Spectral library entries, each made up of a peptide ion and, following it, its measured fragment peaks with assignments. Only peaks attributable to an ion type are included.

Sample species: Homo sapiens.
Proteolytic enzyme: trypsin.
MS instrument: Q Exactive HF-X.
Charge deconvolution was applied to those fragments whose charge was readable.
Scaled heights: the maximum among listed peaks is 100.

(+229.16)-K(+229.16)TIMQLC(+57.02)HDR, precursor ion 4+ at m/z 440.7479
101.071|13.7% [imm(Q)] 104.053|16.8% [imm(M)] 110.072|31.3% [imm(H)] 112.087|6.9% [imm(R-NH3)] 133.043|14.1% [imm(C(cam))] 158.093|9.7% [y1-NH3]
175.119|64.7% [y1] 214.107|7.9% [y3(2+)] 230.171|37.9% [whole tag] 253.094|6.6% [int(HD)] 273.120|2.6% [y2-NH3] 290.147|13.9% [y2]
298.098|9.4% [int(C(+57.02)H)] 410.179|5.7% [y3-NH3] 413.125|3.2% [int(C(+57.02)HD)] 427.206|28.2% [y3] 559.435|5.4% [a1] 570.210|9.4% [y4-NH3]
587.237|34.8% [y4] 587.430|7.9% [b1] 660.482|16.0% [a2] 670.467|3.3% [b2-H2O] 688.477|52.3% [b2] 700.321|8.5% [y5]
773.567|61.0% [a3] 801.562|100.0% [b3] 811.354|4.1% [y6-NH3] 828.380|2.8% [y6] 904.607|19.6% [a4] 932.602|65.9% [b4]
1032.667|21.6% [a5] 1060.661|34.9% [b5] 1173.746|2.9% [b6]
Estimated confidence: very strong, 99%